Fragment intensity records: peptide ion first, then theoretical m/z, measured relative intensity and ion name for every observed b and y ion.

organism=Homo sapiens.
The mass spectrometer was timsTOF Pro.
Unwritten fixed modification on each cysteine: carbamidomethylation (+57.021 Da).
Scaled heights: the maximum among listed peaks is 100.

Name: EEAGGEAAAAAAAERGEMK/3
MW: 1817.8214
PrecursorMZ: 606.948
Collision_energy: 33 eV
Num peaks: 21
259.092 71 b2
278.153 83 y2
330.130 34 b3
446.221 91 y8^2+
481.740 71 y9^2+
517.258 52 y10^2+
552.777 72 y11^2+
620.318 100 y5
623.814 72 y13^2+
644.252 37 b7
715.289 15 b8
716.846 18 y15^2+
745.357 59 y16^2+
749.361 39 y6
780.875 72 y17^2+
820.398 31 y7
845.397 39 y18^2+
891.435 37 y8
962.472 36 y9
1033.510 30 y10
1104.547 31 y11

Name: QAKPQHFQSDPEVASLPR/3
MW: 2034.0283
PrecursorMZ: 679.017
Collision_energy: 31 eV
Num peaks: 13
419.222 49 b7^2+
434.748 100 y8^2+
472.288 42 y4
526.767 65 b9^2+
543.325 49 y5
584.281 35 b10^2+
642.393 36 y6
673.341 45 y12^2+
771.436 50 y7
837.437 18 b7
854.426 33 y15^2+
868.489 39 y8
1070.548 27 y10

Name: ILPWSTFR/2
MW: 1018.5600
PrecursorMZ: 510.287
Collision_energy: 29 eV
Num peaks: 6
322.187 50 y2
423.235 25 y3
510.267 62 y4
696.346 41 y5
793.399 100 y6
906.483 39 y7

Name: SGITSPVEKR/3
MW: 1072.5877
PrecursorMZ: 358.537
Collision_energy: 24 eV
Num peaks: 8
303.214 33 y2
314.692 33 y5^2+
358.208 37 y6^2+
432.257 46 y3
531.325 100 y4
628.378 90 y5
715.410 29 y6
816.457 64 y7

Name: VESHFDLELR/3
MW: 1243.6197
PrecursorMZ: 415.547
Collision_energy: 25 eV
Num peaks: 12
288.203 41 y2
358.156 32 b6^2+
417.246 20 y3
453.209 16 b4
465.246 32 y7^2+
508.762 25 y8^2+
530.330 46 y4
573.283 3 y9^2+
645.357 26 y5
715.305 17 b6
792.425 100 y6
929.484 11 y7

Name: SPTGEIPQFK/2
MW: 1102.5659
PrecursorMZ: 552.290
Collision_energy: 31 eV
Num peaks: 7
519.293 41 y4
585.288 52 b6
632.377 64 y5
761.419 51 y6
818.441 54 y7
919.488 100 y8
957.468 9 b9

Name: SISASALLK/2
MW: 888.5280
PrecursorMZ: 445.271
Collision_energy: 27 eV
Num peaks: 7
260.197 35 y2
373.281 51 y3
444.318 32 y4
531.350 36 y5
602.387 27 y6
689.419 100 y7
802.503 19 y8